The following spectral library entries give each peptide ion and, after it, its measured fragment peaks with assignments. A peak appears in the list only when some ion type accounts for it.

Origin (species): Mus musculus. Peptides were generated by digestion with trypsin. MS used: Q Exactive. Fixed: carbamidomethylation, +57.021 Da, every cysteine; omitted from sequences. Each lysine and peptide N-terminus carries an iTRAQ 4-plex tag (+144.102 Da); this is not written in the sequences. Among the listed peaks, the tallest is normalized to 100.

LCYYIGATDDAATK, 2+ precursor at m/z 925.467
136.08 10 imm(Y);
145.11 54 whole tag;
230.20 22 a1;
258.19 36 b1;
291.21 78 y1;
296.11 15 CY-CO internal;
302.10 4 DDA internal;
324.10 15 CY internal;
327.13 6 YY internal;
332.11 8 TDD internal;
374.25 9 y2-H2O;
390.23 21 a2;
392.26 89 y2;
403.15 5 ATDD internal;
418.22 75 b2;
445.29 5 y3-H2O;
463.30 47 y3;
487.16 14 CYY internal;
516.33 9 y4-H2O;
534.34 80 y4;
553.29 64 a3;
581.29 100 b3;
649.36 35 y5;
716.36 45 a4;
744.35 60 b4;
764.39 10 y6;
829.44 5 a5;
857.43 10 b5;
865.44 16 y7;
914.46 10 b6;
936.47 8 y8;
975.49 7 y9-H2O;
985.49 4 b7;
993.50 43 y9;
1106.58 21 y10;
1269.65 9 y11
Certainty: 0.99

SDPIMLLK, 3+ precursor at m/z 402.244
104.05 21 imm(M);
145.11 34 whole tag;
183.15 6 PI-CO internal;
211.14 4 PI internal;
217.14 16 IM-CO internal;
232.14 7 b1;
245.13 5 IM internal;
291.21 100 y1;
347.17 98 b2;
404.30 80 y2;
444.22 24 b3;
517.38 22 y3;
529.31 22 a4;
557.30 45 b4;
648.43 10 y4;
688.35 4 b5
Certainty: 0.99

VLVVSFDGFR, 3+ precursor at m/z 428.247
112.09 2 imm(R-NH3);
120.08 100 imm(F);
145.06 3 DG-CO internal;
145.11 14 whole tag;
158.09 15 y1-NH3;
173.06 4 DG internal;
175.12 32 y1;
177.10 14 GF-CO internal;
205.10 4 GF internal;
207.11 30 SF-CO internal;
216.18 10 a1;
217.10 3 SF-H2O internal;
235.11 6 SF internal;
244.18 31 b1;
263.10 5 FD internal;
305.16 8 y2-NH3;
320.12 4 FDG internal;
322.19 4 y2;
329.27 4 a2;
350.14 2 SFD internal;
357.26 70 b2;
362.18 7 y3-NH3;
379.21 92 y3;
456.33 69 b3;
476.23 3 y4-H2O;
477.21 6 y4-NH3;
494.23 41 y4;
555.40 7 b4;
624.28 2 y5-NH3;
624.42 8 b5-H2O;
641.30 16 y5;
710.33 3 y6-H2O;
728.34 20 y6
Certainty: 0.99

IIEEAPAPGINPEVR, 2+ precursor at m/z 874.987
145.11 100 whole tag;
175.12 34 y1;
230.20 14 a1;
258.19 46 b1;
268.17 13 PGI internal;
274.19 33 y2;
371.28 20 b2;
382.21 20 PGIN internal;
483.25 13 y4-NH3;
500.28 18 y4;
500.32 32 b3;
597.30 11 y5-NH3;
601.37 9 a4;
608.30 7 PGINPE internal;
629.36 35 b4;
700.40 15 b5;
864.46 7 y8-NH3;
881.48 26 y8;
952.52 8 y9;
1049.57 78 y10;
1120.61 30 y11;
1249.65 11 y12;
1378.69 9 y13;
1379.70 10 y13 iso1;
1491.78 13 y14
Certainty: 0.99

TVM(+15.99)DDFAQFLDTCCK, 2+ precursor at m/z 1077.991
120.08 36 imm(F);
133.04 12 imm(C(cam));
145.11 48 whole tag;
218.16 33 a1;
246.16 43 b1;
291.21 100 y1;
317.23 16 a2;
345.23 21 b2;
428.26 16 b3-CH4SO;
451.25 53 y2;
504.24 13 QFLD internal;
543.29 38 b4-CH4SO;
611.28 38 y3;
658.32 43 b5-CH4SO;
712.33 81 y4;
722.31 19 b5;
805.39 16 b6-CH4SO;
827.35 29 y5;
940.43 35 b7;
1087.50 17 y7;
1198.54 13 b9-NH3
Certainty: 0.99

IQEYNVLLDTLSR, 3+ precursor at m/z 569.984
136.08 100 imm(Y);
145.11 7 whole tag;
158.09 3 y1-NH3;
175.12 10 y1;
201.12 2 LS internal;
229.12 3 LD internal;
245.12 7 y2-NH3;
258.19 4 b1;
262.15 4 y2;
278.11 4 YN internal;
312.15 4 LDT-H2O internal;
330.17 5 LDT internal;
358.21 2 y3-NH3;
375.23 4 y3;
386.25 9 b2;
458.27 48 y4-H2O;
476.28 36 y4;
487.30 3 a3;
515.29 37 b3;
573.30 4 y5-H2O;
591.31 37 y5;
650.36 4 a4;
678.36 22 b4;
686.38 5 y6-H2O;
704.39 52 y6;
764.41 6 a5;
792.40 69 b5;
817.48 28 y7;
863.48 3 a6;
874.44 2 b6-NH3;
891.47 23 b6;
916.55 3 y8
Certainty: 0.99